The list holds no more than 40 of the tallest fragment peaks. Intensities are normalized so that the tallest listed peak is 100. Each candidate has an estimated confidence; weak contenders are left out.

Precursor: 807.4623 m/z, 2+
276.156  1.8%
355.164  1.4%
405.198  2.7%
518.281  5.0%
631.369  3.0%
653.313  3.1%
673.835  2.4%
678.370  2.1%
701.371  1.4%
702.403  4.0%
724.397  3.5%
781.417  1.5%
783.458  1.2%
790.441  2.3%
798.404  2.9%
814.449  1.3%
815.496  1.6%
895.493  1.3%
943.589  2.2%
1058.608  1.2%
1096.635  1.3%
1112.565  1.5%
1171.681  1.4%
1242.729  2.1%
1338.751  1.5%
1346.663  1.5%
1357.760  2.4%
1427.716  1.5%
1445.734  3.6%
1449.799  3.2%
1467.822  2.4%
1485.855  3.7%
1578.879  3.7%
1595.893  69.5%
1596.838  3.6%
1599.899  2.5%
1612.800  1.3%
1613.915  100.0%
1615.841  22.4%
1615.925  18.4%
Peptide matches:
* QKDALDKIAILEEK [99%]
Mods: none; Monoisotopic mass: 1612.9036 Da; Mass error: +4.0 ppm; Intensity explained: 49%; Neutral mass: 1612.910 Da; Order taken from the database: none
Peak assignments: y2 (276.156) | y3 (405.198) | y4 (518.281) | y5 (631.369) | y6 (702.403) | y7 (815.496) | y8 (943.589) | y9 (1058.608) | y10 (1171.681) | y11 (1242.729) | y12 (1357.760) | y13 (1485.855) | b10 (1096.635) | b12 (1338.751) | b13 (1467.822) | b3-NH3 (355.164) | b7-H2O (781.417) | b8-NH3 (895.493) | b13-H2O (1449.799) | precursor (1613.915)

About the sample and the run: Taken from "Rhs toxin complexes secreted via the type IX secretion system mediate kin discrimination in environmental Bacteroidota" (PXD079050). The sample material stems from Chryseobacterium nematophagum. Conditions of this sample: material: culture supernatant (secreted proteins); time: overnight culture; extract: TCA precipitation. Digestion protease: trypsin. Which instrument? timsTOF HT.